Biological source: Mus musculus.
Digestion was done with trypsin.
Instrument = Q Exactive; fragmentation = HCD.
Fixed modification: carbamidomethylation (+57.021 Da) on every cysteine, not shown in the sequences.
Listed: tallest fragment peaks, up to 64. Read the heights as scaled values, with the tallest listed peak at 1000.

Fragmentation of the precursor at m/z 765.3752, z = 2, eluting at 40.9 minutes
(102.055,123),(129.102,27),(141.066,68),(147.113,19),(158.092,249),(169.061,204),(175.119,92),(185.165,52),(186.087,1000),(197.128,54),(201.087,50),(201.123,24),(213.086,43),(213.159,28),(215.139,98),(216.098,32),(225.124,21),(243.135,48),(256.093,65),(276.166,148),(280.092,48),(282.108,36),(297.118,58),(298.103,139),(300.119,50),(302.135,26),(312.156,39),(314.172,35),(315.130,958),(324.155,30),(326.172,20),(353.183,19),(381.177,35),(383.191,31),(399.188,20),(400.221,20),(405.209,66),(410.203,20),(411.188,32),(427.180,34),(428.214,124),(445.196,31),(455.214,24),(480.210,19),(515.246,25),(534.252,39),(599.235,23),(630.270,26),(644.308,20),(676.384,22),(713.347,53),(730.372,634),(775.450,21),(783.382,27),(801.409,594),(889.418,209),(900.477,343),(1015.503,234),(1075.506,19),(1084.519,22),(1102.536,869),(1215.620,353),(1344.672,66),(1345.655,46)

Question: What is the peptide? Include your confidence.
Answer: NAEISDVAPVEETR
ID confidence: confident

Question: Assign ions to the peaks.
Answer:
175.12: y(1)
276.17: y(2)
405.21: y(3)
534.25: y(4)
730.37: y(6)
801.41: y(7)
900.48: y(8)
1015.50: y(9)
1102.54: y(10)
1215.62: y(11)
1344.67: y(12)
186.09: b(2)
315.13: b(3)
428.21: b(4)
515.25: b(5)
630.27: b(6)
713.35: y(6)-NH3
1084.52: y(10)-H2O
169.06: b(2)-NH3
297.12: b(3)-H2O
298.10: b(3)-NH3
410.20: b(4)-H2O
411.19: b(4)-NH3
158.09: a(2)
400.22: a(4)
197.13: int(PV)
201.09: int(AE)
201.12: int(IS)
215.14: int(EI-CO)
225.12: int(EI-H2O)
243.14: int(EI)
302.14: int(SDV)
314.17: int(AEI)
326.17: int(PVE)
383.19: int(DVAP)
445.20: int(EISD)
455.21: int(PVEE)
102.06: E immonium

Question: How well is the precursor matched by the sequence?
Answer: The expected m/z is 765.3757, making the error -0.7 ppm.

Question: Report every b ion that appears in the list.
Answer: b2, b3, b4, b5 and b6.

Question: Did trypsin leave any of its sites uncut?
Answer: Zero.